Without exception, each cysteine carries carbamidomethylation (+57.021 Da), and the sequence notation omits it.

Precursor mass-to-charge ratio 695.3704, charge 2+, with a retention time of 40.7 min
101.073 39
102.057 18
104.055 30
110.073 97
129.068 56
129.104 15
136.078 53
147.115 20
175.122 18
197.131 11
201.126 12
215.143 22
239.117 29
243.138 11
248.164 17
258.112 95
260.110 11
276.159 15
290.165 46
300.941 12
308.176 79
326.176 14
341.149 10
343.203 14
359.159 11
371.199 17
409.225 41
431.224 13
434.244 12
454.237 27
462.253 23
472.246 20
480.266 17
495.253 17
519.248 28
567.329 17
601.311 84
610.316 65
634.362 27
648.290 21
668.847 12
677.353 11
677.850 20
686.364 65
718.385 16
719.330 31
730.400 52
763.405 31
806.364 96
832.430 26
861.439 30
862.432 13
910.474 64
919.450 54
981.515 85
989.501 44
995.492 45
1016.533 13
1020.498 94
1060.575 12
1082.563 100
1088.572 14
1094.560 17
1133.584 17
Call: GLHTAFESISTAR (almost certain)
Calculated mass: 1388.7048 Da; Matched intensity: 41%; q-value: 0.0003; Order not fixed by the main ion series: G1-L2, S8-I9, S10-A12
Ion assignments: 102.057 -> imm. E | 110.073 -> imm. H | 175.122 -> y1 | 290.165 -> b3-H2O | 308.176 -> b3 | 409.225 -> b4 | 434.244 -> y4 | 462.253 -> b5-H2O | 480.266 -> b5 | 601.311 -> y11-H2O 2+ | 610.316 -> y11 2+ | 634.362 -> y6 | 686.364 -> precursor-H2O 2+ | 763.405 -> y7 | 910.474 -> y8 | 981.515 -> y9 | 1082.563 -> y10
Likely co-fragmented peptide: GAEITISAEGADEK, 2+, precursor 695.85. Ions: 129.068 -> b2 | 147.115 -> y1 | 258.112 -> b3 | 276.159 -> y2 | 371.199 -> b4 | 472.246 -> b5 | 519.248 -> y5 | 648.290 -> y6 | 719.330 -> y7 | 806.364 -> y8 | 919.450 -> y9 | 1020.498 -> y10 | 1133.584 -> y11

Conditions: Experimental condition: material: bacterial cells; medium: meat simulation medium; time: exponential growth phase. Digestion: trypsin. Fragmentation was carried out by HCD, with Q Exactive HF-X as the instrument.